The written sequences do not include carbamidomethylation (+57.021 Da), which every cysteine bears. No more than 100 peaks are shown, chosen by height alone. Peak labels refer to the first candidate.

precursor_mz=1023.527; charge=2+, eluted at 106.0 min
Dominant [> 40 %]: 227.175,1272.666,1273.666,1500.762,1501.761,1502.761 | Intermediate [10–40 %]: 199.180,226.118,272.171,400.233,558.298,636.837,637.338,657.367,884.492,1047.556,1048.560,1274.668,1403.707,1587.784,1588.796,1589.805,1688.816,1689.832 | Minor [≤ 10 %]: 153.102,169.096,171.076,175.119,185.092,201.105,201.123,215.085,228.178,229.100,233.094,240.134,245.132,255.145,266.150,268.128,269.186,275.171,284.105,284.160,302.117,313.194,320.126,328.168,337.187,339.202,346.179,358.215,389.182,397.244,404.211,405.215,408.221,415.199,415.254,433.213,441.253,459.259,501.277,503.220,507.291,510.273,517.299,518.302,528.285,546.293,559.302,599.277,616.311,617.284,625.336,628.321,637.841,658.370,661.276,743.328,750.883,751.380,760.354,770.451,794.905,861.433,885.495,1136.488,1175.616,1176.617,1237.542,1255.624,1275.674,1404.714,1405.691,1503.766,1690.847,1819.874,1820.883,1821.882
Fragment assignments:
ion	m/z
y1 +R	175.119
y2 +P	272.171
y4 +GA	400.233
y5 +T	501.277
y6 +G	558.298
y7 +V	657.367
y8 +L	770.451
y9 +N	884.492
y10 +Y	1047.556
y11 +Q	1175.616
y12 +P	1272.666
y12^2+	636.837
y13 +M	1403.707
y14 +P	1500.762
y14^2+	750.883
y15 +S	1587.784
y17 +MT	1819.874
b2 +LL	227.175
b3 +M	358.215
b4 +T	459.259
b5 +S	546.293
y2-NH3	255.145
y12-NH3^2+	628.321
b4-H2O	441.253
b5-H2O	528.285
b6-H2O	625.336
a2	199.180
a5	518.302
AP internal	169.096
SP internal	185.092
PM-CO internal	201.105
MT-H2O internal	215.085
PQ internal	226.118
PM internal	229.100
MT internal	233.094
LM internal	245.132
MTS-H2O internal	302.117
MTS internal	320.126
LMT-H2O internal	328.168
LMT internal	346.179
PQY internal	389.182
LMTS internal	433.213
PQYN internal	503.220
PQYNL internal	616.311
b2 13C	228.178
y6 13C	559.302
y12^2+ 13C	637.338
y12^2+ 13C2	637.841
y7 13C	658.370
y14^2+ 13C	751.380
y9 13C	885.495
y10 13C	1048.560
y11 13C	1176.617
y12 13C	1273.666
y12 13C2	1274.668
y12 13C3	1275.674
y13 13C	1404.714
y14 13C	1501.761
y14 13C2	1502.761
y14 13C3	1503.766
y15 13C	1588.796
y15 13C2	1589.805
y17 13C	1820.883
y17 13C2	1821.882
Peptide candidates:
  LLMTSPMPQYNLVGTGAPR 0.99
Molecular formula: C90H148N24O26S2
Theoretical neutral mass: 2045.0438 Da
Backbone bonds with an ion: 16 of 18
Probably co-isolated: VTCNWVPAPAAVNSDTFTCDTQDIEGAK (3+, m/z 1023.13): b2 201.123, y3 275.171, y4 404.211, y5 517.299, b5 661.276, y8 861.433, y10 1136.488

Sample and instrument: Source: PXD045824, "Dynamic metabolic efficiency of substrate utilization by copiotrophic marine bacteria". The study's record names Alteromonas macleodii and Ruegeria pomeroyi DSS-3. Conditions of this sample: strain: DSS-3; material: cells; medium: acetate. Cleavage enzyme: trypsin. These spectra were measured on Orbitrap Fusion.